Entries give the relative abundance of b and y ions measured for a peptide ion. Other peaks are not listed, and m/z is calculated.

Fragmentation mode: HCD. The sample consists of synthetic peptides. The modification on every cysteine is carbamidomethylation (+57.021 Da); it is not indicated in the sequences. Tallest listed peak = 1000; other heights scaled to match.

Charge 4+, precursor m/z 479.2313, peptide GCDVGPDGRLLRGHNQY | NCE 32
182.081 : 758 = y1+
218.059 : 367 = b2+
310.140 : 28 = y2+
333.086 : 258 = b3+
386.216 : 29 = y9+++
405.223 : 75 = y10+++
424.183 : 15 = y3+
432.155 : 23 = b4+
443.565 : 7 = y11+++
475.916 : 89 = y12+++
494.924 : 228 = y13+++
527.946 : 92 = y14+++
566.289 : 89 = y15+++
578.820 : 256 = y9++
607.331 : 194 = y10++
664.845 : 43 = y11++
713.371 : 167 = y12++
741.882 : 1000 = y13++
791.416 : 13 = y14++

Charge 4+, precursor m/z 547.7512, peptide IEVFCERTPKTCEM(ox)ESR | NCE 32
175.119 : 63 = y1+
243.134 : 538 = b2+
262.151 : 263 = y2+
342.202 : 16 = b3+
391.194 : 40 = y3+
414.155 : 35 = y6++
464.679 : 41 = y7++
538.229 : 59 = y4+
567.245 : 91 = y13+++
577.252 : 42 = y9++
599.937 : 10 = b14+++
616.268 : 520 = y14+++
627.776 : 17 = y10++
642.951 : 19 = b15+++
649.290 : 1000 = y15+++
649.301 : 1000 = b5+
667.272 : 78 = y5+
671.962 : 92 = b16+++
692.305 : 668 = y16+++
705.827 : 74 = y11++
770.348 : 65 = y12++
778.344 : 11 = b6+
827.302 : 102 = y6+
850.363 : 327 = y13++
923.898 : 334 = y14++
928.350 : 112 = y7+
973.432 : 13 = y15++

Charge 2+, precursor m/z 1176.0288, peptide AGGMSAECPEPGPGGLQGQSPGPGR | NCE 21
175.119 : 47 = y1+
329.193 : 77 = y3+
386.215 : 36 = y4+
404.160 : 12 = b5+
475.197 : 49 = b6+
483.267 : 642 = y5+
570.299 : 344 = y6+
604.240 : 186 = b7+
681.350 : 37 = y15++
698.358 : 41 = y7+
755.379 : 265 = y8+
764.270 : 464 = b8+
794.397 : 96 = y17++
861.323 : 28 = b9+
874.413 : 211 = y18++
883.438 : 147 = y9+
938.934 : 84 = y19++
974.453 : 123 = y20++
990.366 : 902 = b10+
996.522 : 38 = y10+
1017.969 : 148 = y21++
1087.418 : 18 = b11+
1110.565 : 18 = y12+
1144.440 : 115 = b12+
1207.618 : 162 = y13+
1264.639 : 53 = y14+
1298.514 : 43 = b14+
1355.536 : 24 = b15+
1361.692 : 1000 = y15+
1468.620 : 68 = b16+
1490.735 : 26 = y16+
1587.787 : 447 = y17+
1596.678 : 111 = b17+
1653.700 : 12 = b18+
1747.818 : 137 = y18+
1781.758 : 91 = b19+
1868.790 : 146 = b20+
1876.861 : 31 = y19+

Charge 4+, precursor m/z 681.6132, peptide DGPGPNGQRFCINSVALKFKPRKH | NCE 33
156.077 : 1000 = y1+
173.056 : 51 = b2+
269.166 : 58 = y4++
270.108 : 72 = b3+
284.172 : 15 = y2+
327.130 : 89 = b4+
333.214 : 17 = y5++
406.748 : 48 = y6++
424.183 : 14 = b5+
470.796 : 89 = y7++
527.338 : 54 = y8++
537.326 : 313 = y4+
562.856 : 80 = y9++
612.390 : 14 = y10++
655.906 : 27 = y11++
665.421 : 119 = y5+
667.716 : 24 = y16+++
710.402 : 27 = y17+++
712.928 : 74 = y12++
729.409 : 120 = y18+++
767.423 : 118 = y19+++
769.470 : 23 = y13++
799.774 : 391 = y20+++
812.489 : 300 = y6+
818.781 : 368 = y21+++
851.132 : 47 = y22+++
923.019 : 16 = y15++
940.584 : 88 = y7+
1053.668 : 33 = y8+
1124.705 : 48 = y9+
1150.631 : 18 = y19++